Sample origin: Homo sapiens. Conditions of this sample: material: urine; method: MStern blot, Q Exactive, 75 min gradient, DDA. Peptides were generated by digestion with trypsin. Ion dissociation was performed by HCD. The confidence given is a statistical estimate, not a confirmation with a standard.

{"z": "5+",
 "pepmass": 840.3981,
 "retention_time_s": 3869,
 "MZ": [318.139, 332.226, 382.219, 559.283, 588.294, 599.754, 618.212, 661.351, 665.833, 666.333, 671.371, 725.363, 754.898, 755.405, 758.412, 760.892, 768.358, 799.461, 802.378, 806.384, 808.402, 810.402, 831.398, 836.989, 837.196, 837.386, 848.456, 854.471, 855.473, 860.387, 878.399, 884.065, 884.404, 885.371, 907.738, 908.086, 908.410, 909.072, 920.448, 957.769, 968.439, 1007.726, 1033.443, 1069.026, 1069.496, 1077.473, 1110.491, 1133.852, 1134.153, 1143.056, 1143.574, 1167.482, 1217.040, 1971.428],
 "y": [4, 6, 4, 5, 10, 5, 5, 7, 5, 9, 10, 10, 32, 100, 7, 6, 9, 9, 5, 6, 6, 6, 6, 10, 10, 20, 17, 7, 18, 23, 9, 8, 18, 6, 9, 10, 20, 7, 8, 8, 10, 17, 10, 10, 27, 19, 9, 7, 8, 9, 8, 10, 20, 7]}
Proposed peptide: ATKEQLKAVMDDFAAFVEKC[+57.0215]C[+57.0215]KADDKETC[+57.0215]FAEEGKK
How sure: 0.90
Modifications: carbamidomethylation on C20, carbamidomethylation on C21 and carbamidomethylation on C29; Chemical formula: C179H285N47O61S4; Matched intensity: 29%; Bond coverage: 13 of 35; Protein: Albumin (ALB, P02768)
Peak labels: y3 (332.226); y6 (661.351); y7 (808.402); y8 (968.439); y9 (1069.496); y15^2 (878.399); y21^3 (860.387); y22^3 (884.065); y23^3 (907.738); y26^3 (1033.443); y29^3 (1133.852); b6 (671.371); b7 (799.461); b12^2 (665.833); b15^2 (810.402); precursor-17^5 (836.989); precursor-17^5 M+1 (837.196); y22^3 M+1 (884.404)